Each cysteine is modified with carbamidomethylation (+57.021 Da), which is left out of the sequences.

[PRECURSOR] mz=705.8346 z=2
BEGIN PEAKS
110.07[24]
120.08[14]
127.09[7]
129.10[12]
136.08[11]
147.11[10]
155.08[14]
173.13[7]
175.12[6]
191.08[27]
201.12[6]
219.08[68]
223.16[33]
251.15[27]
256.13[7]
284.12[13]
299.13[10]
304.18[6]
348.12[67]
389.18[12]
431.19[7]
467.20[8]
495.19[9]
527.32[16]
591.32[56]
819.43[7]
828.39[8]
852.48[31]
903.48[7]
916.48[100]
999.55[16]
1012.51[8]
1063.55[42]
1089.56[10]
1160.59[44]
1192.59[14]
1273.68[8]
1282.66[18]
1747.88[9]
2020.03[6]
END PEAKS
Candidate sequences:
#1 M(+15.99)AEFPLDPM(+15.99)LSK | 0.99
Elemental formula: C62H99N13O20S2; Calculated monoisotopic mass: 1409.6571 Da; Matched intensity: 68%; Bond coverage: 6 of 11; Measured neutral mass: 1409.655 Da; Order taken from the database: M1-A2, L6-D7, P8-S11
Matched peaks: {"immonium F": 120.08, "y1-H2O": 129.10, "y1": 147.11, "b2-CH4SO": 155.08, "int. LS-CO": 173.13, "a2": 191.08, "int. LS": 201.12, "b2": 219.08, "b3-CH4SO": 284.12, "b3": 348.12, "b4-CH4SO": 431.19, "a4": 467.20, "b4": 495.19, "y5-CH4SO": 527.32, "y5": 591.32, "y7": 819.43, "y8-CH4SO": 852.48, "y8": 916.48, "y9-CH4SO": 999.55, "y9": 1063.55, "y10": 1192.59}

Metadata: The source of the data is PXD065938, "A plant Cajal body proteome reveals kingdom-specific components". Species of origin: Nicotiana benthamiana. The sample: material: leaf nuclear fractions and isolated Cajal bodies; extract: fluorescence-activated sorted nuclei and particles, crosslink reversed; method: label-free, Orbitrap Exploris 480, top20 HCD; pooled peak list. Protease: trypsin. Where isotope peaks gave a fragment's charge, it was converted to its singly charged m/z.